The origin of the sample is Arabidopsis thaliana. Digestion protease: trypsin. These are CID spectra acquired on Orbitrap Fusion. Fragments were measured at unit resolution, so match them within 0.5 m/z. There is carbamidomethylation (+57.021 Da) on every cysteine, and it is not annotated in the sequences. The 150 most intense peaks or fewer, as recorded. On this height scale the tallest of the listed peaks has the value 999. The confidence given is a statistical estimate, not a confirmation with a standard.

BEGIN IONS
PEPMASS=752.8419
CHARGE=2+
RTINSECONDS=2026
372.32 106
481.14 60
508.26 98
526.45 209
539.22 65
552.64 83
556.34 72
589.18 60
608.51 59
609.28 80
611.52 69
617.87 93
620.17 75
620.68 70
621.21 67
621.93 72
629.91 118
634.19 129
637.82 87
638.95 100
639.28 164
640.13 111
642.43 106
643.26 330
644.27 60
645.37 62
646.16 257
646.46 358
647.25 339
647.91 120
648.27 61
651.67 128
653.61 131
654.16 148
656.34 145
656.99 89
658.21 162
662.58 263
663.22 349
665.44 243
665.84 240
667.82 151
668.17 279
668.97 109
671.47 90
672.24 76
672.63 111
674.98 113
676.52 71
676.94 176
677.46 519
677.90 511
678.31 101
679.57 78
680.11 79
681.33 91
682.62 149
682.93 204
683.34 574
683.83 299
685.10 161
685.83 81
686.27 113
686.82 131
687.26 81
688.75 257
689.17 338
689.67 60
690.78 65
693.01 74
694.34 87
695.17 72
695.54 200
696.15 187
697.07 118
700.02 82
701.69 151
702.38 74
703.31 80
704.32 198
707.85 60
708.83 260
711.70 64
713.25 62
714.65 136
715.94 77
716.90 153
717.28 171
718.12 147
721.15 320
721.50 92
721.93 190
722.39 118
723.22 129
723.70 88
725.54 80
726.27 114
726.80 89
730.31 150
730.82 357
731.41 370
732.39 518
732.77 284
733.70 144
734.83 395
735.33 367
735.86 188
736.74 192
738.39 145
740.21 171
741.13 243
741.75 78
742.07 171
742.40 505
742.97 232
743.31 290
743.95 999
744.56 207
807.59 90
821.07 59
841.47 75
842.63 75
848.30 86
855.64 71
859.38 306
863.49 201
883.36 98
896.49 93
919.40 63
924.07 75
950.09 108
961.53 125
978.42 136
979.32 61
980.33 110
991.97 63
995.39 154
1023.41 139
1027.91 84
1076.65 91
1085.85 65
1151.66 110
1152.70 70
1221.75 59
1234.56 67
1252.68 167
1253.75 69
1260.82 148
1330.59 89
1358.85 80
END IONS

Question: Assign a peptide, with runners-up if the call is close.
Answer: DHTTAMSDPGTFPK
How sure: 99%

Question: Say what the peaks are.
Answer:
mz,ion
646.46,y6
848.30,y8
1151.66,y11
1252.68,y12
859.38,b8
1234.56,y12-H2O
508.26,b5-H2O
639.28,b6-H2O
726.27,b7-H2O
995.39,b10-H2O
743.95,precursor-H2O++
1152.70,y11 isotope
1253.75,y12 isotope

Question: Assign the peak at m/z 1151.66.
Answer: The peak at m/z 1151.66 is assigned to y11, which represents the last 11 residues (TAMSDPGTFPK), charge 1+.

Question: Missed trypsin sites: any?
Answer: Missed sites: 0.

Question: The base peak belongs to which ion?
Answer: m/z 743.95 is identified as precursor-H2O++, representing the whole peptide after loss of water.